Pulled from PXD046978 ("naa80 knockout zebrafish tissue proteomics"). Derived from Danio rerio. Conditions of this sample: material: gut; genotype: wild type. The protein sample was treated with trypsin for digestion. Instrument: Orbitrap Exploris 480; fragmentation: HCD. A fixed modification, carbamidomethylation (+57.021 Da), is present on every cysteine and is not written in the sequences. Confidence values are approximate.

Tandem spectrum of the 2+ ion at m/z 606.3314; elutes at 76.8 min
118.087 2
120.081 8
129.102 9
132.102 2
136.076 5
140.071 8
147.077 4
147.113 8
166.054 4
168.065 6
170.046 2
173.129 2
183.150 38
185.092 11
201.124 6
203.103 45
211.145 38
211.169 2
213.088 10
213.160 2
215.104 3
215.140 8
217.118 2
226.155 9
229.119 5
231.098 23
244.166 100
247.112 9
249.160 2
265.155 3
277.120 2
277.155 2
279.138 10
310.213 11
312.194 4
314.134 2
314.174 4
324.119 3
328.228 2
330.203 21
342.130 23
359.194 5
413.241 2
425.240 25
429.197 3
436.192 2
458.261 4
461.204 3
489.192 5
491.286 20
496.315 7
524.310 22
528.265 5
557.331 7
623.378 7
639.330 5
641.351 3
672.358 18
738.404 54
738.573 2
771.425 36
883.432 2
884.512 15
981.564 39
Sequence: TEPLVDVVDPK, probability 0.99
Chemical formula: C54H90N12O19
Precursor error: +3.1 ppm
Intensity explained: 67%
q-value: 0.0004
Protein: type I protein arginine methyltransferase (prmt1, F1R3J9)
Residues: 210-220
Neutral mass: 1210.648 Da
Specificity: one end was not made by the enzyme
Fragment assignments: 129.102 -> y(1)-H2O; 147.113 -> y(1); 183.150 -> int PL-CO; 203.103 -> a(2); 211.145 -> int PL; 213.088 -> b(2)-H2O; 213.160 -> int LV; 215.104 -> int VD; 226.155 -> y(2)-H2O; 231.098 -> b(2); 244.166 -> y(2); 310.213 -> int PLV; 314.174 -> int VDV; 359.194 -> y(3); 413.241 -> int VDVV; 425.240 -> int PLVD; 429.197 -> int DVVD; 458.261 -> y(4); 491.286 -> y(9)(2+); 524.310 -> int PLVDV; 557.331 -> y(5); 623.378 -> int PLVDVV; 672.358 -> y(6); 771.425 -> y(7); 884.512 -> y(8); 981.564 -> y(9)